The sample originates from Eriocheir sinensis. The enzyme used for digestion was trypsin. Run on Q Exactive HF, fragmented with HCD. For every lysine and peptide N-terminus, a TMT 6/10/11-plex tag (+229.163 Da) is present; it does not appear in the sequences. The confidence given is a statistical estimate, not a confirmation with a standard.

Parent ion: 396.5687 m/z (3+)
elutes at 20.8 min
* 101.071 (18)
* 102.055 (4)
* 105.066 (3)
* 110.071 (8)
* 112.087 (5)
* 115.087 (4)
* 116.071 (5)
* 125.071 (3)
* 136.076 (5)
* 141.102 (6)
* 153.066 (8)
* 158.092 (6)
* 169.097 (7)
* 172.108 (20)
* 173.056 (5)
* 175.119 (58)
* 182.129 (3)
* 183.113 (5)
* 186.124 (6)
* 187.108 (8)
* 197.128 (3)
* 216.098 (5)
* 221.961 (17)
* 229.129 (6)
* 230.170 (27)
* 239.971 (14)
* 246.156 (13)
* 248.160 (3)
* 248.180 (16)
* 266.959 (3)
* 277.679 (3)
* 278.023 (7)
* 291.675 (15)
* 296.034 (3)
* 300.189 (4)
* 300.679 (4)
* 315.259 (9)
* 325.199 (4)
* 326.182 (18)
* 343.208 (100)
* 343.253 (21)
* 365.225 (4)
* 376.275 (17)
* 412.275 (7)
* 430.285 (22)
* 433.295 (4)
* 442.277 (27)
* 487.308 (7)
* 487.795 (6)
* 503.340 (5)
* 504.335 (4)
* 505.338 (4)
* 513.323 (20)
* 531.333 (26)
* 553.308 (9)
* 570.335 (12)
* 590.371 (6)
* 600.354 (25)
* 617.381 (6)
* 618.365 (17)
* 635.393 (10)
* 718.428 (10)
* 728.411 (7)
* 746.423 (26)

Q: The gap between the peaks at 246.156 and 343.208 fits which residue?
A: The interval measures 97.052 and matches proline (P), residue mass 97.053.

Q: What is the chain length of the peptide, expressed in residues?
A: 9 residues in total.

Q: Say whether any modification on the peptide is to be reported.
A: None.

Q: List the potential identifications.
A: LSTSQVPAR - confident, 99%

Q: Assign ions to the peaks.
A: imm. Q (101.071), imm. R-NH3 (112.087), int(PA-CO) (141.102), y1-NH3 (158.092), int(PA) (169.097), y3++ (172.108), y1 (175.119), int(VP) (197.128), int(SQ) (216.098), y2-NH3 (229.129), intact tag (230.170), y2 (246.156), a1 (315.259), y3-H2O (325.199), y3-NH3 (326.182), y3 (343.208), b1 (343.253), b2-H2O (412.275), b2 (430.285), y4 (442.277), a3 (503.340), b3-H2O (513.323), b3 (531.333), y5-NH3 (553.308), y5 (570.335), a4 (590.371), b4-H2O (600.354), b4 (618.365), a5 (718.428), b5-H2O (728.411), b5 (746.423)

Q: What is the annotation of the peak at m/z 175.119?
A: Assignment for m/z 175.119: y1, i.e. the last residue (R), charge 1+.